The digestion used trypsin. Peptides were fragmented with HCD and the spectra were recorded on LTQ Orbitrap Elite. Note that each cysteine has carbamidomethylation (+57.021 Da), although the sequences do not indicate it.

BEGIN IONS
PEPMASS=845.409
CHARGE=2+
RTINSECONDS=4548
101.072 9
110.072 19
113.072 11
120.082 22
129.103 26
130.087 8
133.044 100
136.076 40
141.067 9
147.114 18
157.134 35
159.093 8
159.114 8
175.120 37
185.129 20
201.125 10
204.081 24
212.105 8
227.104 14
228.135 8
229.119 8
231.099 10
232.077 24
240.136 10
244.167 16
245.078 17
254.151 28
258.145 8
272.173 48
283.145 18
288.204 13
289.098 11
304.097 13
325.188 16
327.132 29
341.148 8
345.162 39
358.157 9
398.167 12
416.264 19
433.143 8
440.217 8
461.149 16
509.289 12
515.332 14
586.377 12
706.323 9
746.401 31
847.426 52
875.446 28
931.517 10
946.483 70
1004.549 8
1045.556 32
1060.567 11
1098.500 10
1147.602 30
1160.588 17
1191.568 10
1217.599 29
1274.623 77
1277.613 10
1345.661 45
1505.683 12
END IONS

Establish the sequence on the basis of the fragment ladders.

The precursor has m/z 845.409 and charge 2+, which gives a neutral mass of 1688.803 Da.

y series, read from the C-terminus, beginning at water plus a proton (19.018):
y1 175.120: +156.102 = R
y2 288.204: +113.084 = L/I
y3 416.264: +128.060 = Q
y4 515.332: +99.068 = V
y5 586.377: +71.045 = A
y6 746.401: +160.024 = C(+57.02)
y7 875.446: +129.045 = E
y8 946.483: +71.037 = A
y9 1045.556: +99.073 = V
y10 1160.588: +115.032 = D
y11 1217.599: +57.011 = G
y12 1274.623: +57.024 = G
y13 1345.661: +71.038 = A
y14 1505.683: +160.022 = C(+57.02)
MH+ exceeds the last y ion by 184.13, corresponding to maybe A + L/I; order not shown

The b-ion series, read from the N-terminus, with a start of 1.007 (one proton):
b2 185.129: +184.122 = maybe A + L/I; order not shown
b3 345.162: +160.033 = C(+57.02)

Reading, N- to C-terminus: [184.122 Da]CAGGDVAECAVQLR (unresolved stretches are given as masses). Each L may be isoleucine.

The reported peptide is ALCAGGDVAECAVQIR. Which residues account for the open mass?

AL accounts for the 184.122 gap (calc. 184.121).
Its calculated mass is 1688.797 Da, and the precursor gives 1688.803.

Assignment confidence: very high, 99%
Ions assigned: y1 at 175.120, y2 at 288.204, y3 at 416.264, y4 at 515.332, y5 at 586.377, y6 at 746.401, y7 at 875.446, y8 at 946.483, y9 at 1045.556, y10 at 1160.588, y11 at 1217.599, y12 at 1274.623, y13 at 1345.661, y14 at 1505.683, b2 at 185.129, b3 at 345.162, a2 at 157.134, int CAG at 289.098, imm(Q) at 101.072, imm(C(cam)) at 133.044